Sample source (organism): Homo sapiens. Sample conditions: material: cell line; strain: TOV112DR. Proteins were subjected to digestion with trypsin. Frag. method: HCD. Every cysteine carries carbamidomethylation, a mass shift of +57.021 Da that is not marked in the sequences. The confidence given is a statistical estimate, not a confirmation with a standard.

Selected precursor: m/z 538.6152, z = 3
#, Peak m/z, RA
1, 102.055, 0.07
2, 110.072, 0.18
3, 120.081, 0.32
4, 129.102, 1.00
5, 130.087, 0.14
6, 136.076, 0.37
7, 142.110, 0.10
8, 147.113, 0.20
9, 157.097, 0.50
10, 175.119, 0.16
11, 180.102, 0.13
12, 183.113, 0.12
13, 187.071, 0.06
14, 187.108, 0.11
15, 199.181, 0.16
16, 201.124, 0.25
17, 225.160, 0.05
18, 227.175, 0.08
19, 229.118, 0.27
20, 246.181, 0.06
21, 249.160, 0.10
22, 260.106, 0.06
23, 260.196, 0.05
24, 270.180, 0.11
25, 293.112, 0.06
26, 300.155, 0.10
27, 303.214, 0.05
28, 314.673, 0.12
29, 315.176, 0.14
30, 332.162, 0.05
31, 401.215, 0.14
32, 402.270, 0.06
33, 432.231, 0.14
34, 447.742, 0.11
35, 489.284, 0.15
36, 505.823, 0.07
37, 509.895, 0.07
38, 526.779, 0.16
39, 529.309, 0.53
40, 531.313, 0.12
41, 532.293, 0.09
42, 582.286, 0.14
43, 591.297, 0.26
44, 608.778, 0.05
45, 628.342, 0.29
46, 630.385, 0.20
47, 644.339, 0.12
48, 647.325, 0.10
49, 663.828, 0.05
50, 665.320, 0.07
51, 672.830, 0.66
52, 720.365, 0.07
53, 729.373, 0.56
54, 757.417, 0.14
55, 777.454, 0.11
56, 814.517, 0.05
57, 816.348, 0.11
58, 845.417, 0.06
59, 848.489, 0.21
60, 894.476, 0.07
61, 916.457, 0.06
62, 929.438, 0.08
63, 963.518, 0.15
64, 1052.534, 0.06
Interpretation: [Carbamyl]-ILYEGTHLDPERK
Est. probability: 99%
Modified residues: carbamylation on the N-terminus
Chemical formula: C71H112N20O23
Theoretical neutral mass: 1612.8209 Da
Intensity explained: 58%
Protein: Cytochrome c oxidase assembly protein COX20, mitochondrial (COX20, Q5RI15)
Location: 99-111
Organism: Homo sapiens
Observed mass: 1612.824 Da
Residues the ladder does not order: G5-T6, P10-E11
Peak annotations: y1 147.113; y2 303.214; y4 529.309; y5 644.339; y6 757.417; y7 894.476; y7++ 447.742; y9 1052.534; y9++ 526.779; y10++ 591.297; y11++ 672.830; y12++ 729.373; b1 157.097; b2 270.180; y1-NH3 130.087; y10-H2O++ 582.286; y11-H2O++ 663.828; a1 129.102; int(EG) 187.071; int(LD-CO) 201.124; int(LD) 229.118; int(YE) 293.112; E immonium 102.055; H immonium 110.072; Y immonium 136.076